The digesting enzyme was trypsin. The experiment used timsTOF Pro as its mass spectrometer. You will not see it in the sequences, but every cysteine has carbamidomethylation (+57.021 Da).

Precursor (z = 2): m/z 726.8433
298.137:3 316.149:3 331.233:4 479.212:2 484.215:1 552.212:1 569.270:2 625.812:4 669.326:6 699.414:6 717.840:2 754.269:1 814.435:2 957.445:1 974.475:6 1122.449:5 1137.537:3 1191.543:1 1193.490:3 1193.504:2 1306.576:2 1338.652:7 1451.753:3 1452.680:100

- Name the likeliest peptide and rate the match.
  - DSLYCDRPDALK [confident, 99%]

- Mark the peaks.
  y3 331.233
y6 699.414
y7 814.435
y8 974.475
y9 1137.537
y9 2+ 569.270
y10 2+ 625.812
y11 2+ 669.326
b3 316.149
b4 479.212
b6 754.269
b9 1122.449
b10 1193.490
b11 1306.576
y8-NH3 957.445
b3-H2O 298.137
prec-H2O 2+ 717.840
prec 1452.680
DRPD internal 484.215
LYCD internal 552.212

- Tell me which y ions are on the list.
  y3, y6, y7, y8, y9, y10 and y11.